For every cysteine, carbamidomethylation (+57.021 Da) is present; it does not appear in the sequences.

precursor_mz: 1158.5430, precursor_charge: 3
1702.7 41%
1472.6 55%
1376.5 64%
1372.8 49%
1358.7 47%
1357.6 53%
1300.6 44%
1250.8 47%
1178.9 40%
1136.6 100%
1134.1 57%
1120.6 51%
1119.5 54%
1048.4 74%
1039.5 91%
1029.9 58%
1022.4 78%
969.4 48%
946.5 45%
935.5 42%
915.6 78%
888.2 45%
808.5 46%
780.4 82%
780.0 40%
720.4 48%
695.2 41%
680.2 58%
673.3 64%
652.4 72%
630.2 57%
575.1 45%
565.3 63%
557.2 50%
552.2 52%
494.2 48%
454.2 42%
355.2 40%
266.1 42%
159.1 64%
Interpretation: NTPWAHLDIAGPVWVDTEN[Deamidated]GYNNQGATGYGVR, tentative, 55%; NTPWAHLDIAGPVWVDTENGYN[Deamidated]NQGATGYGVR, doubtful, 25%
Localization is not certain.
Neutral mass: 3472.607 Da
Identified fragments for the leading candidate: 494.2 = y4 | 652.4 = y6 | 780.4 = y8 | 1022.4 = y10 | 1136.6 = y11 | 935.5 = b8 | 1119.5 = b10 | 1372.8 = b13 | 780.0 = b14++ | 1376.5 = b25++ | 552.2 = b5-H2O | 159.1 = imm W

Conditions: Sample origin: Trichodesmium erythraeum IMS101. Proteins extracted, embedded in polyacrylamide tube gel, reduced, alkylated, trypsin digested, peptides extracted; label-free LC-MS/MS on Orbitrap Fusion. Cleavage enzyme: trypsin. The mass spectrometer was Orbitrap Fusion. Fragment masses are of low resolution, good to about 0.5 m/z.